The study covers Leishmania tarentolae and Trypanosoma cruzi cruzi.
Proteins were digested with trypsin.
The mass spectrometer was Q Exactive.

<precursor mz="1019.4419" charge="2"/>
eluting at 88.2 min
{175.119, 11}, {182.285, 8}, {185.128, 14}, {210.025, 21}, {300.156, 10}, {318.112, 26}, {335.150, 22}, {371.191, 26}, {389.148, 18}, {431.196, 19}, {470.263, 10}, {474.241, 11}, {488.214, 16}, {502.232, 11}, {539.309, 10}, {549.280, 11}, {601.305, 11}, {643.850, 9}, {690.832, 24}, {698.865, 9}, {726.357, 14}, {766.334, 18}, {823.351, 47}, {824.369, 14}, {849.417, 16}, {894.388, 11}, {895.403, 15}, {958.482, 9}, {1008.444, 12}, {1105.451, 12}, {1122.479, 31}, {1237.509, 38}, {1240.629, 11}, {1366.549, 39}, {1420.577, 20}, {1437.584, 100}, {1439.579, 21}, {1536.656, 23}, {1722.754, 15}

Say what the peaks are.
175.119: y1 | 185.128: b2 | 300.156: int(VAE) | 318.112: int(AMD) | 335.150: y2 | 371.191: int(AVAE) | 389.148: int(AMDA) | 431.196: b4 | 474.241: a5 | 502.232: b5 | 549.280: y4 | 601.305: b6 | 766.334: y6 | 823.351: y7 | 894.388: y8 | 1008.444: y9 | 1105.451: y10-NH3 | 1122.479: y10 | 1237.509: y11 | 1366.549: y12 | 1437.584: y13 | 1536.656: y14

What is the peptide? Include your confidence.
LAMDAVAEDNNAGGC(cam)TIC(cam)R
Estimated probability: 99%

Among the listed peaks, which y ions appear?
y1, y2, y4, y6, y7, y8, y9, y10, y11, y12, y13 and y14.